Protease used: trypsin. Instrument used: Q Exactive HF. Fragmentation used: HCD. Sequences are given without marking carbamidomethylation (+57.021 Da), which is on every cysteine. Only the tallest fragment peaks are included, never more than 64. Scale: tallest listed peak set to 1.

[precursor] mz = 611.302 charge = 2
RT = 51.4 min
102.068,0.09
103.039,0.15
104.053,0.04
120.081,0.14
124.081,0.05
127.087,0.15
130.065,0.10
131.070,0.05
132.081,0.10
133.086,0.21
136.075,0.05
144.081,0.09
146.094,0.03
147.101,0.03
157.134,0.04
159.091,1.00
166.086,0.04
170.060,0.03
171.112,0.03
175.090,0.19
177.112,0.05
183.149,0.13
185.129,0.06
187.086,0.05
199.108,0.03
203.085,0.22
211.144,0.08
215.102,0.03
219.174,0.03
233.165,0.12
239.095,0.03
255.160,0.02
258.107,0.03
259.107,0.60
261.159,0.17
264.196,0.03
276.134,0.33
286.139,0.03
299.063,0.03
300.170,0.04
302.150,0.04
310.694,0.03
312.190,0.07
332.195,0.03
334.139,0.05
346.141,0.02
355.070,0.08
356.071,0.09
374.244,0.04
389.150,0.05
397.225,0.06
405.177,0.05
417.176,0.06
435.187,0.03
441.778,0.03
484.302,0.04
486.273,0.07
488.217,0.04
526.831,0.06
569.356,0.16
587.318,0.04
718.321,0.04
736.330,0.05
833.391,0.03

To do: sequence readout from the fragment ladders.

Precursor: m/z 611.302; charge: 2+; neutral mass: 1220.589 Da.

y series, read from the C-terminus, starting from water plus a proton (19.018):
y2 276.134: +257.116 = possibly A + W, or E + Q
y4 486.273: +210.139 = possibly L/I + P
y5 587.318: +101.045 = T
Delta (MH+ - last y): 634.28 = an open gap

Start at 1.007 (a proton) and follow the b series from the N-terminus:
b2 203.085: +202.078 = possibly A + M, or D + S, or T + T
b3 302.150: +99.065 = V
b4 417.176: +115.026 = D
b5 488.217: +71.041 = A
b7 736.330: +248.113 = possibly F + T
b8 833.391: +97.061 = P
Remainder from the last b ion to MH+ minus water: 370.20 = an open gap

Across the two ladders, b 488.217 to the complement of y 587.318: 147.07 = F
Across the two ladders, b 833.391 to the complement of y 276.134: 113.08 = L/I

Putting the steps together: [gap 202.078]VDAFTPL[gap 257.116]. This is not a full sequence. L stands for leucine or isoleucine, which have the same mass.

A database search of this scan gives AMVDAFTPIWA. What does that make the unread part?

202.078 = AM (calculated 202.078)
257.116 = WA (calculated 257.116)
The whole peptide comes to 1220.590 Da, against 1220.589 measured.

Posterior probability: 0.99
Peak assignments:
mz,ion
104.05,imm. M
120.08,imm. F
159.09,imm. W
175.09,a2
203.09,b2
276.13,y2
286.14,int VDA
302.15,b3
312.19,int TPI
334.14,int DAF
346.14,int MVD
397.23,int PIW
417.18,b4
435.19,int DAFT
486.27,y4
488.22,b5
587.32,y5
718.32,b7-H2O
736.33,b7
833.39,b8